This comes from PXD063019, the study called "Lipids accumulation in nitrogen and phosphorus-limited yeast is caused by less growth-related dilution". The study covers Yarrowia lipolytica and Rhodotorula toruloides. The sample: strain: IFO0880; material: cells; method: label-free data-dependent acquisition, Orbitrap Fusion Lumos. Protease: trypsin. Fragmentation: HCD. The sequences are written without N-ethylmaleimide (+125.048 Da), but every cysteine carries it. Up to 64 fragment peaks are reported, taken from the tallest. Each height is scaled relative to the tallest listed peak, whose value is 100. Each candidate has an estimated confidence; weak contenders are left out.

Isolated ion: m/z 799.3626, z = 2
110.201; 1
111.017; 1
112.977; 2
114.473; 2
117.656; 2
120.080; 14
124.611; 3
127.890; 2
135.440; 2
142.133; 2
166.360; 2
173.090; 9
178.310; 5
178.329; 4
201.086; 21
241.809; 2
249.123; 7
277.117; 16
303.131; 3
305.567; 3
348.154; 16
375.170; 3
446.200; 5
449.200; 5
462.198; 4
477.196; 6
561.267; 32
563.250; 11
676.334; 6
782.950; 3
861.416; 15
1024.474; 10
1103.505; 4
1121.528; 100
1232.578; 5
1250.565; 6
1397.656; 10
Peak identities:
- y2 +CK, 375.17
- y3 +S, 462.20
- y4 +T, 563.25
- y5 +I, 676.33
- y7 +GQ, 861.42
- y8 +Y, 1024.47
- y9 +P, 1121.53
- y9^2, 561.27
- y10 +E, 1250.57
- y11 +F, 1397.66
- b2 +AE, 201.09
- b3 +F, 348.15
- b4 +E, 477.20
- y9-18, 1103.51
- y10-18, 1232.58
- a2, 173.09
- a4, 449.20
- int(EF-28), 249.12
- int(EF), 277.12
- int(PYGQ), 446.20
- F immonium, 120.08
Ranking:
1. AEFEPYGQITSCK, 0.99
Modified residues: only the fixed ones | Precursor error: -1.5 ppm | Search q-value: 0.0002 | Residues whose order the peaks leave open: A1-E2, G7-Q8, C12-K13